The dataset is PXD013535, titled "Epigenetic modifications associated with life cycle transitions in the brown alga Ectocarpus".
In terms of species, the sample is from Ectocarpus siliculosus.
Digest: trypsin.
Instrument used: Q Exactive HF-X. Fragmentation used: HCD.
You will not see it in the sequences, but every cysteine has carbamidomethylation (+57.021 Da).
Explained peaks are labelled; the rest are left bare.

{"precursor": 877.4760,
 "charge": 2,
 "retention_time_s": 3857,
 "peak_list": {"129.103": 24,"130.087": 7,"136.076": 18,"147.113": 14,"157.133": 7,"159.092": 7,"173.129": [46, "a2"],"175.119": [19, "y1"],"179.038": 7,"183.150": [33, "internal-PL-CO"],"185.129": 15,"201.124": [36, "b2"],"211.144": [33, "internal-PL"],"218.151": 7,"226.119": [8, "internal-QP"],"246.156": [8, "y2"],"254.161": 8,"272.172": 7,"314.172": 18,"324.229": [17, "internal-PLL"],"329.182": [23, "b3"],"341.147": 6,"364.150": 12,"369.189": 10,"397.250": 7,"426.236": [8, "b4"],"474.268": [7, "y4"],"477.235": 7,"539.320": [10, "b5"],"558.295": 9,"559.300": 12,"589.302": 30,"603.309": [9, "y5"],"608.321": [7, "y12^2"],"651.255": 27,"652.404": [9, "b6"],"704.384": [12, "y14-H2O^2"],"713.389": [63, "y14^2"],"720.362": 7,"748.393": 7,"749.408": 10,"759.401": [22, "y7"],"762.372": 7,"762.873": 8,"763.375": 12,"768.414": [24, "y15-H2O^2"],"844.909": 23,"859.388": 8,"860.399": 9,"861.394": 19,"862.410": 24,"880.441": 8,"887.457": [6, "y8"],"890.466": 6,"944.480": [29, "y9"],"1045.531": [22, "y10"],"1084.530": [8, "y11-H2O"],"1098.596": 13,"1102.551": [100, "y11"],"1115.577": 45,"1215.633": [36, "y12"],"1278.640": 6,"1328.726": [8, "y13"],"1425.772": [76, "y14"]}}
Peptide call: SLQPLLGTGQGVEEVAR 0.99
Modifications: none; Formula: C75H128N22O26; Calculated monoisotopic mass: 1752.9370 Da; Precursor mass error: +0.2 ppm; Bond coverage: 13 of 16; Neutral mass: 1752.937 Da